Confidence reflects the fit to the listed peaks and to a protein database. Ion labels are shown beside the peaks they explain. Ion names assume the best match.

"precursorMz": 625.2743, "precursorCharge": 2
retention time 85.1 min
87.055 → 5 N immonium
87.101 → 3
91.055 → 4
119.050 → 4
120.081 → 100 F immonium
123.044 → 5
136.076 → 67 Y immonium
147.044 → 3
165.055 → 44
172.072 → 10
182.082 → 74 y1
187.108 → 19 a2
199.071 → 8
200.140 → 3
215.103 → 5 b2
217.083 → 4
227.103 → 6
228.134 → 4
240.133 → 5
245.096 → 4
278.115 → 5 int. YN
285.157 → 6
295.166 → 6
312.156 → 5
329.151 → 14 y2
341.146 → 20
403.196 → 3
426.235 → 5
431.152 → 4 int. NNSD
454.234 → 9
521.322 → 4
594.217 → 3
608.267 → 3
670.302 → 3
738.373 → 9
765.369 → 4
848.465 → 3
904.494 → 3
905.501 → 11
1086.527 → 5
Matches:
* DVYNNSDLFY [strong]
Modifications: none
Calculated mass: 1248.5299 Da
Precursor mass error: +3.3 ppm
Matched intensity: 59%
Backbone bonds with an ion: 3 of 9
Protein match: BBSome complex member BBS2 (BBS2, Q9BXC9)
Protein's organism: Homo sapiens
Precursor neutral mass: 1248.534 Da
Order taken from the database: D1-V2, Y3-L8

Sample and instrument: The sample originates from Homo sapiens. Conditions of this sample: extract: MHC class I immunoprecipitated peptides. Peptides analyzed as is, no protease digest. The instrument was orbitrap.